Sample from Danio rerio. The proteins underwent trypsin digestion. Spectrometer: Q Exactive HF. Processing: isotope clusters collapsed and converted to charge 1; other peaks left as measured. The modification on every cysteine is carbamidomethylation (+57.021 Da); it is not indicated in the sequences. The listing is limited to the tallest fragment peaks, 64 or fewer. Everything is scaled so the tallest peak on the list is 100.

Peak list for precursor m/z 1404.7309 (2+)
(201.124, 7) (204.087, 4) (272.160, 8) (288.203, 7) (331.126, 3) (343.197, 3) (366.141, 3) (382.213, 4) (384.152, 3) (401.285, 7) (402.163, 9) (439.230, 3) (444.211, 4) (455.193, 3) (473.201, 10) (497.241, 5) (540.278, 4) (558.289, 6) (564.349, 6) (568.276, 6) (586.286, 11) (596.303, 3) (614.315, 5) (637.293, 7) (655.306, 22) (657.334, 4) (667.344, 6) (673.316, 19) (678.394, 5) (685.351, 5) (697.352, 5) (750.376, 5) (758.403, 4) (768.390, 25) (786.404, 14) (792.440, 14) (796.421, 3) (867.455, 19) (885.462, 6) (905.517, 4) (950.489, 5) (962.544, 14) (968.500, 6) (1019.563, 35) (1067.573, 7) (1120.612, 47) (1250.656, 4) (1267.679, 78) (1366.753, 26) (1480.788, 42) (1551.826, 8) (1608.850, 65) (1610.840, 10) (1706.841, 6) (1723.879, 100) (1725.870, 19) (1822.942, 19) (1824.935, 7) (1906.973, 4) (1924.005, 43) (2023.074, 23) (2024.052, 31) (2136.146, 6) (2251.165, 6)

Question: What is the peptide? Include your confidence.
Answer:
1. SIAAGGTDIVTVDGANVFTGGLNNYLLR [99%]

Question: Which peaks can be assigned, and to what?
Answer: {"288.203": "y(2)", "401.285": "y(3)", "564.349": "y(4)", "678.394": "y(5)", "792.440": "y(6)", "905.517": "y(7)", "962.544": "y(8)", "1019.563": "y(9)", "1120.612": "y(10)", "1267.679": "y(11)", "1366.753": "y(12)", "1480.788": "y(13)", "1551.826": "y(14)", "1608.850": "y(15)", "1723.879": "y(16)", "1822.942": "y(17)", "1924.005": "y(18)", "2023.074": "y(19)", "2136.146": "y(20)", "2251.165": "y(21)", "201.124": "b(2)", "272.160": "b(3)", "343.197": "b(4)", "558.289": "b(7)", "673.316": "b(8)", "786.404": "b(9)", "885.462": "b(10)", "1250.656": "y(11)-NH3", "796.421": "y(15)-NH3 2+", "1706.841": "y(16)-NH3", "1906.973": "y(18)-NH3", "382.213": "b(5)-H2O", "439.230": "b(6)-H2O", "540.278": "b(7)-H2O", "655.306": "b(8)-H2O", "768.390": "b(9)-H2O", "867.455": "b(10)-H2O", "968.500": "b(11)-H2O", "1067.573": "b(12)-H2O", "758.403": "a(9)", "331.126": "internal GGTD"}

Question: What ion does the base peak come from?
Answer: m/z 1723.879: y(16), the last 16 residues (DGANVFTGGLNNYLLR), charge 1+.

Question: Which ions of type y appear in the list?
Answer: y2, y3, y4, y5, y6, y7, y8, y9, y10, y11, y12, y13, y14, y15, y16, y17, y18, y19, y20 and y21.

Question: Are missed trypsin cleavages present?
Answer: Missed cleavages: none.